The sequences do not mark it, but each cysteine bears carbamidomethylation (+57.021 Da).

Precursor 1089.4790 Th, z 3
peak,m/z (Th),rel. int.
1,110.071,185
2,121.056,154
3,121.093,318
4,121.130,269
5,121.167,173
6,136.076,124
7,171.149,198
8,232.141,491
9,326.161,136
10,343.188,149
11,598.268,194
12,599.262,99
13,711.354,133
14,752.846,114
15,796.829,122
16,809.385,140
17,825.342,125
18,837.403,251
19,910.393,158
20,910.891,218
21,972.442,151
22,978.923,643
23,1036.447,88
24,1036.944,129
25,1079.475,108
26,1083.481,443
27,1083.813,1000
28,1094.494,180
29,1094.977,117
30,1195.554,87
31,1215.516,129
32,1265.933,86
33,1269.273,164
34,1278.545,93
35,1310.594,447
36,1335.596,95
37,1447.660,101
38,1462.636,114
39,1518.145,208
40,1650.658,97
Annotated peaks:
232.141	y2
598.268	y5
711.354	y6
1079.475	y9
796.829	y14^2+
825.342	y15^2+
910.393	y17^2+
978.923	y18^2+
1036.447	y19^2+
1215.516	y22^2+
1462.636	y27^2+
343.188	b2
837.403	b7
1195.554	b10
1310.594	b11
1447.660	b12
752.846	b13^2+
809.385	b14^2+
972.442	b18^2+
1094.494	b20^2+
1278.545	b23^2+
1518.145	b27^2+
326.161	b2-NH3
1083.481	precursor-H2O^3+
1083.813	precursor-NH3^3+
110.071	imm. H
910.891	y17^2+ isotope
1036.944	y19^2+ isotope
Matches:
* WRPGQPDAWTN(deam)HGLGPGDEDCAHLHNDGR	confident, 99%
Elemental formula: C138H196N46O46S
Mass error: +0.6 ppm
Bond coverage: 13 of 28
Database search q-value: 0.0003
Residues whose order the peaks leave open: W1-R2, P3-D7, A8-T10, P16-D18, E19-D20, C21-H23, H25-D27, G28-R29

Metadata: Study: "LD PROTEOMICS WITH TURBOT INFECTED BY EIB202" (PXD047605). The sample is from Scophthalmus maximus. Sample conditions: material: liver lipid droplets; time: 48 hours post-injection; treatment: PBS injection (control). The peptides result from digestion with trypsin. MS instrument: Q Exactive HF | fragmentation: HCD.